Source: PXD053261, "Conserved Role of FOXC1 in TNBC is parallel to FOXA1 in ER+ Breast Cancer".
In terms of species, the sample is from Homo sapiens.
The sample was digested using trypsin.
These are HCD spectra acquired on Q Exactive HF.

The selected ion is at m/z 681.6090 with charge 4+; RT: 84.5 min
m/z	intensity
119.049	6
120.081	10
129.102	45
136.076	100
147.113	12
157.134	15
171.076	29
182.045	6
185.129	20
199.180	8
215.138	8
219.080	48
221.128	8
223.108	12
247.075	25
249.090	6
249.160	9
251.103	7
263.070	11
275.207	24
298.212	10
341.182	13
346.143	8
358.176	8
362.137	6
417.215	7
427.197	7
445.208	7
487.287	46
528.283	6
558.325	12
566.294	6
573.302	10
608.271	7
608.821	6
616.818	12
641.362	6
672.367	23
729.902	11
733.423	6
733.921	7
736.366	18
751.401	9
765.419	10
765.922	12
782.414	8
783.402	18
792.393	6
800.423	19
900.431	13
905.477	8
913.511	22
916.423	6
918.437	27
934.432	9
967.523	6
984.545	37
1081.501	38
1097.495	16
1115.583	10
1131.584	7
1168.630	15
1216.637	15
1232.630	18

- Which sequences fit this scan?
  #1 DMVKPPYSYIALITM[Oxidation]AIQNAPDKK: secure

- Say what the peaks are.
  * 129.102 = y1-H2O
* 136.076 = imm. Y
* 147.113 = y1
* 157.134 = int IA-CO
* 185.129 = int IA
* 215.138 = int IT
* 219.080 = a2
* 223.108 = int YS-CO
* 247.075 = b2
* 249.090 = int TM[Oxidation]
* 251.103 = int YS
* 275.207 = y2
* 298.212 = int IAL
* 341.182 = int PDK
* 346.143 = b3
* 358.176 = int PPY
* 445.208 = int PPYS
* 487.287 = y4
* 558.325 = y5
* 566.294 = y10++
* 608.271 = int PPYSY
* 616.818 = y11++
* 672.367 = y6
* 729.902 = y13++
* 733.423 = y14-CH4SO++
* 733.921 = y14-CH4SO++ isotope
* 765.419 = y14++
* 765.922 = y14++ isotope
* 782.414 = y7-H2O
* 783.402 = y7-NH3
* 800.423 = y7
* 900.431 = b8-H2O
* 913.511 = y8
* 918.437 = b8
* 967.523 = y9-NH3
* 984.545 = y9
* 1081.501 = b9
* 1131.584 = y10
* 1168.630 = y11-CH4SO
* 1232.630 = y11

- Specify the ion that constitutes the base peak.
  What appears at m/z 136.076 is imm. Y, namely the immonium ion of tyrosine.

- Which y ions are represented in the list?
  y1, y2, y4, y5, y6, y7, y8, y9, y10, y11, y13 and y14.

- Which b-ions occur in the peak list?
  b2, b3, b8 and b9.

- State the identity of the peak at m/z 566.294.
  The peak at m/z 566.294 belongs to y10++, i.e. the last 10 residues (MAIQNAPDKK), charge 2+.